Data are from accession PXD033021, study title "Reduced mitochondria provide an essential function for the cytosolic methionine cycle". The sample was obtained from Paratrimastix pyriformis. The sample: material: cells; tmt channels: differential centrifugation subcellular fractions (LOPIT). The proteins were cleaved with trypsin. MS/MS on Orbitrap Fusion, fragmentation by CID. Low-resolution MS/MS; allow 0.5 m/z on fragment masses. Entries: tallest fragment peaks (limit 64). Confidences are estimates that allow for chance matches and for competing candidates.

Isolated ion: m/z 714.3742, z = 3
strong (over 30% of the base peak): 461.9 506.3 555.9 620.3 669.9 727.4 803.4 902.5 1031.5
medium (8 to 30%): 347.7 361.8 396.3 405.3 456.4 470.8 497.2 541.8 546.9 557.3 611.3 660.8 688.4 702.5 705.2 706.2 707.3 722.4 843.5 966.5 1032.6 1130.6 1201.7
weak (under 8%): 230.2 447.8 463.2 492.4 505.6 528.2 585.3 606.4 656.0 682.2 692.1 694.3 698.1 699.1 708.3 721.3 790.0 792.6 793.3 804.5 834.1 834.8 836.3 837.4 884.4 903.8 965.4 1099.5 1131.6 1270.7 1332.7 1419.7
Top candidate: [+229.1629]-AVQGHSMAVEVDMTPIAR (almost certain)
Formula: C88[13C]4H154N25[15N]O28S2 | Precursor mass error: +1.7 ppm | Intensity explained: 72% | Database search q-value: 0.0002 | Source protein: 2'-phosphotransferase (PAPYR_717, A0ABQ8V0V5) | Protein positions: 87-104 | Residues the ladder does not order: A1-Q3, P15-R18
Ions assigned:
mz,ion
361.8,b5++
405.3,b6++
456.4,y4
470.8,b7++
506.3,b8++
528.2,b3
546.9,b9-H2O++
555.9,b9++
557.3,y5
585.3,b4
611.3,b10-H2O++
620.3,b10++
660.8,b11-H2O++
669.9,b11++
688.4,y6
722.4,b5
727.4,b12++
803.4,y7
804.5,y7 isotope
843.5,b14++
884.4,y8-H2O
902.5,y8
1031.5,y9
1032.6,y9 isotope
1130.6,y10
1131.6,y10 isotope
1201.7,y11
1332.7,y12
1419.7,y13